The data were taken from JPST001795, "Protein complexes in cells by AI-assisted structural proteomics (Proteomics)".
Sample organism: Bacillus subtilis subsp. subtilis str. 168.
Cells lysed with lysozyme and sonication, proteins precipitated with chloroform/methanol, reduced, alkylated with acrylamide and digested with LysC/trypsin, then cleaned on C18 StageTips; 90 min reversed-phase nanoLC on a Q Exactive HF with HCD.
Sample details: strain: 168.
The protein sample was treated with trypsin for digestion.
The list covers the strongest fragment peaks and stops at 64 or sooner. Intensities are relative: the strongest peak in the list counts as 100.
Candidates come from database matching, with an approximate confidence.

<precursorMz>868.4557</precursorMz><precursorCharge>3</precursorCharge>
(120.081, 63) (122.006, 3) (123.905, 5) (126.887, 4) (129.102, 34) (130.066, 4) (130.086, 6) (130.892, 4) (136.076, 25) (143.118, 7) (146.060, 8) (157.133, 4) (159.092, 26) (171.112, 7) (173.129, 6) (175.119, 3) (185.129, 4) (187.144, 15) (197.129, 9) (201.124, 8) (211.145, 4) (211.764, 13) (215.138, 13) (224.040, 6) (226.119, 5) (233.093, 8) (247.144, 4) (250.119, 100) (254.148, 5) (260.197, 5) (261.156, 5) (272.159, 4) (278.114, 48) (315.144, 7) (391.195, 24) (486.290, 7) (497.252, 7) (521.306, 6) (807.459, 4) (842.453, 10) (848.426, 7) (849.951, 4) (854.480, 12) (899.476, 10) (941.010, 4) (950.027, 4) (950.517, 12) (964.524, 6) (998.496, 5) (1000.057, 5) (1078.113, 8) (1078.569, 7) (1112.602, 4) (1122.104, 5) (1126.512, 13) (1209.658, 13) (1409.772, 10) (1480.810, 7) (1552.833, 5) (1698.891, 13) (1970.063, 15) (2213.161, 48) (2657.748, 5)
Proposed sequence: NYIGWATVFAATVLNQPDRPEIK (99%)
Molecular formula: C120H183N31O34
Calculated mass: 2602.3544 Da
Matched intensity: 71%
From protein: Sigma factor SigB regulation protein RsbQ (rsbQ, O07015)
Taxon: Bacillus subtilis
Measured neutral mass: 2602.345 Da
Order not shown by the fragments: N1-Y2, T7-V8, F9-A10, T12-V13, L14-Q16, P17-R19, P20-E21, I22-K23
Annotated peaks: y2 at 260.197; y4 at 486.290; y7 at 854.480; y10 at 1209.658; y12 at 1409.772; y13 at 1480.810; y15 at 1698.891; y15(2+) at 849.951; y17(2+) at 950.027; y18 at 1970.063; y19(2+) at 1078.569; y20 at 2213.161; b2 at 278.114; b3 at 391.195; y1-H2O at 129.102; y1-NH3 at 130.086; y8-H2O at 964.524; y17-H2O(2+) at 941.010; a2 at 250.119; int. IG-CO at 143.118; int. IG at 171.112; int. TV-CO at 173.129; int. TV at 201.124; int. QP at 226.119; int. VF at 247.144; int. ATV-H2O at 254.148; int. ATV at 272.159; int. GWA at 315.144; imm. F at 120.081; imm. Y at 136.076; imm. W at 159.092